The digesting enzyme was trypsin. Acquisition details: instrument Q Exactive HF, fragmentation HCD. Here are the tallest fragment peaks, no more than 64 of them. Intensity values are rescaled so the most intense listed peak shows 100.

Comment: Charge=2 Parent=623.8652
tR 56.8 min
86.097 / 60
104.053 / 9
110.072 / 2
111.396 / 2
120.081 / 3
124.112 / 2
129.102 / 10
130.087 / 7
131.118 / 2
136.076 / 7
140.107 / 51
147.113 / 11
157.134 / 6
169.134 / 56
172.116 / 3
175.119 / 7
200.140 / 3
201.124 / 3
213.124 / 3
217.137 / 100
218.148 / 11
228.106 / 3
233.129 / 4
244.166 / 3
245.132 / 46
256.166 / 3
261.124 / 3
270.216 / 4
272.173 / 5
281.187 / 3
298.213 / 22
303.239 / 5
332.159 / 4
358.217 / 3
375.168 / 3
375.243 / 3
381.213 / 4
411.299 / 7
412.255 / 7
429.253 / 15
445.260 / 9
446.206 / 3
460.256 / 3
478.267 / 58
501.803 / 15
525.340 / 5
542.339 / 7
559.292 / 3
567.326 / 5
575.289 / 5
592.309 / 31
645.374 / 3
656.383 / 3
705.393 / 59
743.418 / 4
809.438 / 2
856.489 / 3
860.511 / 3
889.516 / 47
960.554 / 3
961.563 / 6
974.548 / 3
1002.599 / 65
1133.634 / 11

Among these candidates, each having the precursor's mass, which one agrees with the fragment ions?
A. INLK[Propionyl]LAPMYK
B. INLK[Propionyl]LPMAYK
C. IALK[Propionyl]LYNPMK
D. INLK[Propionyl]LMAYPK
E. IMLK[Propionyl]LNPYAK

Choice E, IMLK[Propionyl]LNPYAK.

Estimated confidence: good
Fragment matches:
86.10 → imm. L/I
104.05 → imm. M
129.10 → y1-H2O
130.09 → y1-NH3
136.08 → imm. Y
147.11 → y1
200.14 → y2-H2O
201.12 → y2-NH3
217.14 → a2
218.15 → y2
233.13 → internal PY-CO
245.13 → b2
261.12 → internal PY
270.22 → internal LK[Propionyl]-CO
298.21 → internal LK[Propionyl]
332.16 → internal PYA
358.22 → b3
375.17 → internal NPY
381.21 → y3
411.30 → internal LK[Propionyl]L
412.26 → internal K[Propionyl]LN
429.25 → internal MLK[Propionyl]
445.26 → y7 2+
446.21 → internal NPYA
460.26 → y4-H2O
478.27 → y4
501.80 → y8 2+
525.34 → internal LK[Propionyl]LN
542.34 → b4
567.33 → y9 2+
575.29 → y5-NH3
592.31 → y5
705.39 → y6
889.52 → y7
1002.60 → y8
1133.63 → y9